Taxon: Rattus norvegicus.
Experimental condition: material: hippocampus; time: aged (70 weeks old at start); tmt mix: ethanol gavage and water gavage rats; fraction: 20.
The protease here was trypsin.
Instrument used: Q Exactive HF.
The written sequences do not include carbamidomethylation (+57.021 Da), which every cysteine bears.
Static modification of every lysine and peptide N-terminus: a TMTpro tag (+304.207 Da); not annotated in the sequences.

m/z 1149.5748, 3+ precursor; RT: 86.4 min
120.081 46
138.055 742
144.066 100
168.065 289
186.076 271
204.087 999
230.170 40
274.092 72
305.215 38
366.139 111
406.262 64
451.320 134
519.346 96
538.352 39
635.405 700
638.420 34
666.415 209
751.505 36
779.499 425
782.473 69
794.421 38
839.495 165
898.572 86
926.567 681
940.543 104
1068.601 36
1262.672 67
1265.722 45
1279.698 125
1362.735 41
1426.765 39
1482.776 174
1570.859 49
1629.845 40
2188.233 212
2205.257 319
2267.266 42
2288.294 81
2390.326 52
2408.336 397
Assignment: TLFLFPNQTGFPSK plus an N-glycan near 1241 Da; its composition is open - 90%
Neutral mass: 3445.703 Da
Ion assignments: 120.081 -> imm. F; 138.055 -> oxonium HexNAc fragment; 144.066 -> oxonium HexNAc fragment; 168.065 -> oxonium HexNAc-2H2O; 186.076 -> oxonium HexNAc-H2O; 204.087 -> oxonium HexNAc; 305.215 -> intact tag; 366.139 -> oxonium HexHexNAc; 406.262 -> b(1); 451.320 -> y(1); 519.346 -> b(2); 538.352 -> y(2); 635.405 -> y(3); 638.420 -> a(3); 666.415 -> b(3); 751.505 -> a(4); 779.499 -> b(4); 782.473 -> y(4); 839.495 -> y(5); 898.572 -> a(5); 926.567 -> b(5); 940.543 -> y(6); 1068.601 -> y(7); 1262.672 -> y(9)-NH3; 1265.722 -> b(8); 1279.698 -> y(9); 1426.765 -> y(10); 1570.859 -> b(11); 2205.257 -> Y0; 2408.336 -> Y1